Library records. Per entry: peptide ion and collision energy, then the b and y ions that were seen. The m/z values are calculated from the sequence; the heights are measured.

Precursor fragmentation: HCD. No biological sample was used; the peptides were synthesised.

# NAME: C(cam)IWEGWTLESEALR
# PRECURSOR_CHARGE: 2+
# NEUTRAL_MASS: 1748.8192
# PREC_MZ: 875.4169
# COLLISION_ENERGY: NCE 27
Peak m/z     INTENSITY    Ion
======================================
175.119      7            y1
274.122      71           b2
288.203      5            y2
359.240      8            y3
460.201      41           b3
488.283      5            y4
575.315      21           y5
589.244      30           b4
646.265      14           b5
704.357      28           y6
738.859      22           y12++
817.441      30           y7
832.345      8            b6
918.489      74           y8
933.392      5            b7
1046.476     2            b8
1104.568     32           y9
1161.590     100          y10
1290.632     46           y11
1476.712     48           y12
$$$$

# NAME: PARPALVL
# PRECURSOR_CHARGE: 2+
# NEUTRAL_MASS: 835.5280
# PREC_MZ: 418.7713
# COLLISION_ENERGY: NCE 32
Peak m/z     INTENSITY    Ion
======================================
132.102      19           y1
169.097      2            b2
231.170      7            y2
247.148      7            b5++
303.690      11           b6++
325.198      8            b3
353.224      2            b7++
493.288      23           b5
606.372      100          b6
668.445      2            y6
705.441      23           b7
739.482      5            y7
$$$$

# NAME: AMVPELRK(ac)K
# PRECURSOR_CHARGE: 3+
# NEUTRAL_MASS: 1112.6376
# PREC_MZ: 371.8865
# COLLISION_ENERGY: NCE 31
Peak m/z     INTENSITY    Ion
======================================
147.113      4            y1
203.085      15           b2
293.705      3            y4++
317.218      3            y2
358.227      2            y5++
406.753      100          y6++
456.287      7            y7++
473.319      4            y3
586.404      25           y4
715.446      31           y5
812.499      27           y6
$$$$